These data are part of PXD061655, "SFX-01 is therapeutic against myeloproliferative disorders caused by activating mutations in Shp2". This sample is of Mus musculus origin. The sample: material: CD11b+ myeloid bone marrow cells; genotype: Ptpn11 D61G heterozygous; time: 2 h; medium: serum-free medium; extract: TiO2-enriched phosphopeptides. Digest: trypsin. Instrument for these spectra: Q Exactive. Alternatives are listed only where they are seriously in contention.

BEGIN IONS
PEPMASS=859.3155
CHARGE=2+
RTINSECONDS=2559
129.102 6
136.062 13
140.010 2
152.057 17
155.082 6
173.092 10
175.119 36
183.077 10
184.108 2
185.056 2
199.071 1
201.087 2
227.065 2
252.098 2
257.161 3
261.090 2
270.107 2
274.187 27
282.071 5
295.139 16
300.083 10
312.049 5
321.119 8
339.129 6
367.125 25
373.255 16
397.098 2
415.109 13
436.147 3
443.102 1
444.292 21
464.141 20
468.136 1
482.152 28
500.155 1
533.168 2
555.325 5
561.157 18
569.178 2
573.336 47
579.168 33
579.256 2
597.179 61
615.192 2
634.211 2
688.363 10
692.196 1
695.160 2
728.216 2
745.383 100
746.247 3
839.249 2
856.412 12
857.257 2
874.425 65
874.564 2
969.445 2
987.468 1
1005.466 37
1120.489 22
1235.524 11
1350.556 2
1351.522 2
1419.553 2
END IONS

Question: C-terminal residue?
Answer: Arginine (R).

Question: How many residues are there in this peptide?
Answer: 15 amino acid residues.

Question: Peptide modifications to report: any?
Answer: Yes, record phosphorylation on S3.

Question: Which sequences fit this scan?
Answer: EAS[Phospho]DDDMEGDEAVVR (confidence 99%)

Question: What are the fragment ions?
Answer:
175.119: y1
274.187: y2
373.255: y3
444.292: y4
573.336: y5
688.363: y6
745.383: y7
874.425: y8
1005.466: y9
1120.489: y10
1235.524: y11
1350.556: y12
201.087: b2
257.161: y2-NH3
555.325: y5-H2O
856.412: y8-H2O
183.077: b2-H2O
270.107: b3-H3PO4
615.192: b6-H3PO4
695.160: b6-H2O
173.092: a2
261.090: int. ME

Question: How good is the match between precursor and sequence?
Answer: Theoretical m/z 859.3166; mass error -1.2 ppm.

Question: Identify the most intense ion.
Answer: The identity of the m/z 745.383 peak is y7: the last 7 residues (GDEAVVR), charge 1+.